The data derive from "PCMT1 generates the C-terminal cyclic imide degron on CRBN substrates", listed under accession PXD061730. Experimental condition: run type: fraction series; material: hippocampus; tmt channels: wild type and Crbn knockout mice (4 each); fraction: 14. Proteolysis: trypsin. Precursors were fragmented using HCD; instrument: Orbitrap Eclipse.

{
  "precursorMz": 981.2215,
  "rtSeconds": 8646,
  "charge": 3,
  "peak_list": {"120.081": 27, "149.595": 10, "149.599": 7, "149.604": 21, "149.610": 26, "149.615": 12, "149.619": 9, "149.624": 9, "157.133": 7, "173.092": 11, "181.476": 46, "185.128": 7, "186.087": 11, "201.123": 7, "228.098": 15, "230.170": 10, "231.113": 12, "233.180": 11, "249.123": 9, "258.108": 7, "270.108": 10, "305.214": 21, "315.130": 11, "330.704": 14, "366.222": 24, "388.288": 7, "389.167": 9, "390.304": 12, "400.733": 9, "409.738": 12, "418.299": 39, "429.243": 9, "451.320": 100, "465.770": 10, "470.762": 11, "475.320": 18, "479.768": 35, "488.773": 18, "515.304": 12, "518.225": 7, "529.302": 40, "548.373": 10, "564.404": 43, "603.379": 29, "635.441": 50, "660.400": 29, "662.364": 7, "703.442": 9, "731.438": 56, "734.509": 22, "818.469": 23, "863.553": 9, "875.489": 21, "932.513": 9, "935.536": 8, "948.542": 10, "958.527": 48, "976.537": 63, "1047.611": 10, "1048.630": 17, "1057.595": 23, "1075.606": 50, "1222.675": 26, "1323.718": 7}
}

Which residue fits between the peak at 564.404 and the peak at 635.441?
Between the peaks lies a gap of 71.037, matching alanine (A), for which the residue mass is 71.037.

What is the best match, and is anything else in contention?
(tmtpro)-IGQGASGTVFTATDVALGQEVAIK(tmtpro) (high, 99%)

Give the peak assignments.
120.081 imm F, 157.133 int(AL-CO), 173.092 int(TA), 185.128 int(AL), 186.087 int(GQ), 201.123 int(TV), 231.113 int(FT-H2O), 249.123 int(FT), 258.108 int(QE), 305.214 whole tag, 315.130 int(GQE), 389.167 int(TATD), 390.304 a1, 418.299 b1, 451.320 y1, 475.320 b2, 564.404 y2, 603.379 b3, 635.441 y3, 660.400 b4, 703.442 a5, 731.438 b5, 734.509 y4, 818.469 b6, 863.553 y5, 875.489 b7, 948.542 a8, 958.527 b8-H2O, 976.537 b8, 1047.611 a9, 1048.630 y7, 1057.595 b9-H2O, 1075.606 b9, 1222.675 b10, 1323.718 b11